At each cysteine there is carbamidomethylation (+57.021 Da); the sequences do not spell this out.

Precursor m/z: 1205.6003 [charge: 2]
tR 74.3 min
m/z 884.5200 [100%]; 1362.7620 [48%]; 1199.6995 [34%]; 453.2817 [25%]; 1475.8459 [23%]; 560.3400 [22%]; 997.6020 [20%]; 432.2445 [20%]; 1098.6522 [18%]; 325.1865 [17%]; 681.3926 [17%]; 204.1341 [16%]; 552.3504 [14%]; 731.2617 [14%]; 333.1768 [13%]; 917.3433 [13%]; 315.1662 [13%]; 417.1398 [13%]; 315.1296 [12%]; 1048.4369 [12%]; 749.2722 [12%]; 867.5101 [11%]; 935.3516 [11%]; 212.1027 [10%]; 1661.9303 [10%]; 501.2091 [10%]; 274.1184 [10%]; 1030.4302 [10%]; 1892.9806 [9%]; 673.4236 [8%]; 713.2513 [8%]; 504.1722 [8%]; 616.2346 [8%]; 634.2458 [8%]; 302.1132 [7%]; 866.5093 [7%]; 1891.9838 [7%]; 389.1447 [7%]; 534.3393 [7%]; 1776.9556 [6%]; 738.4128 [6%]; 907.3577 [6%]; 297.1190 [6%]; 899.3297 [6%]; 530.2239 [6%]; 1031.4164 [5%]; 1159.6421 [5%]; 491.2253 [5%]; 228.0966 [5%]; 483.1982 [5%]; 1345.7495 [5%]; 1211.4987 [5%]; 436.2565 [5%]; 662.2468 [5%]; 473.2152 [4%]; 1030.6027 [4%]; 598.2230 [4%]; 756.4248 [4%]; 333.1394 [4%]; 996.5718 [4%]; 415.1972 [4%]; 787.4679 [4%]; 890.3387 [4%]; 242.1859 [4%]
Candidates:
1) SGTSWDDWLYTTLPNLKVEGK (confidence 0.99)
Precursor mass error: +0.3 ppm
Intensity explained: 86%
Bond coverage: 16 of 20
Neutral mass: 2409.186 Da
Residues whose order the peaks leave open: S1-S4, G20-K21
Annotation:
204.1341: y2
333.1768: y3
432.2445: y4
560.3400: y5
673.4236: y6
787.4679: y7
884.5200: y8
997.6020: y9
1098.6522: y10
1199.6995: y11
1362.7620: y12
1475.8459: y13
1661.9303: y14
1776.9556: y15
1891.9838: y16
333.1394: b4
634.2458: b6
749.2722: b7
935.3516: b8
1048.4369: b9
1211.4987: b10
315.1662: y3-H2O
866.5093: y8-H2O
228.0966: b3-H2O
315.1296: b4-H2O
501.2091: b5-H2O
616.2346: b6-H2O
731.2617: b7-H2O
917.3433: b8-H2O
1030.4302: b9-H2O
907.3577: a8
212.1027: internal-PN
242.1859: internal-LK
274.1184: internal-SW
302.1132: internal-WD
325.1865: internal-LPN
389.1447: internal-SWD
415.1972: internal-DWL
417.1398: internal-WDD
453.2817: internal-PNLK
504.1722: internal-SWDD
530.2239: internal-DDWL
552.3504: internal-PNLKV
681.3926: internal-PNLKVE
1892.9806: y16 M+1

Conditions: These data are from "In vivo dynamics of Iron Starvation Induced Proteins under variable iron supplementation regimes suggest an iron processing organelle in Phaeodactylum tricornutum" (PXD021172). Organism(s): Phaeodactylum tricornutum. The sample: material: cells. Proteins were proteolysed with trypsin. Acquired on Q Exactive Plus.